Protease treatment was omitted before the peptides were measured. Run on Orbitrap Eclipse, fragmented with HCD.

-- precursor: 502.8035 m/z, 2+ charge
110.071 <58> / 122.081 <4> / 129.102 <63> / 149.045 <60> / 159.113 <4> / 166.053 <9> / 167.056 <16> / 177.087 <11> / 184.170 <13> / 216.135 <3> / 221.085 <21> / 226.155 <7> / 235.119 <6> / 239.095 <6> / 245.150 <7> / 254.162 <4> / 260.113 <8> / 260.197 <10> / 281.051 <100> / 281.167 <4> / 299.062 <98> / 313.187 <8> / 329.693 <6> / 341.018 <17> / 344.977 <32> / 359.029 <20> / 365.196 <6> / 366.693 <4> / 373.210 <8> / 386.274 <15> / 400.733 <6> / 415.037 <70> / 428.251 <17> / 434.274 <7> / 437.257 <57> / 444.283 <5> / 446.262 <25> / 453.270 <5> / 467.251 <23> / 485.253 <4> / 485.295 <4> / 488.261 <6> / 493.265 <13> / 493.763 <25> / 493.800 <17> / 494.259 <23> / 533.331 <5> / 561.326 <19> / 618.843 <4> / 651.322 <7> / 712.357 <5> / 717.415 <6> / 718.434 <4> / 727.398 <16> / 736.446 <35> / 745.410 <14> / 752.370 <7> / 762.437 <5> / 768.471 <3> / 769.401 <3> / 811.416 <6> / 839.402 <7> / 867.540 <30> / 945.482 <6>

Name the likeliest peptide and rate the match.
HPRVAPSKL
Chance of being right: 99%

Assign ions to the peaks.
immonium H 110.071, b8^2+ 437.257, y8 867.540, b5 561.326, precursor-H2O^2+ 493.800, b8-H2O^2+ 428.251, b7-H2O 727.398, b7 745.410, y2 260.197, int. PSK 313.187, b7^2+ 373.210, y8^2+ 434.274, b2 235.119, b6^2+ 329.693, a7 717.415, a5 533.331, y4 444.283, b5^2+ 281.167

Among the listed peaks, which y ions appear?
y2, y4 and y8.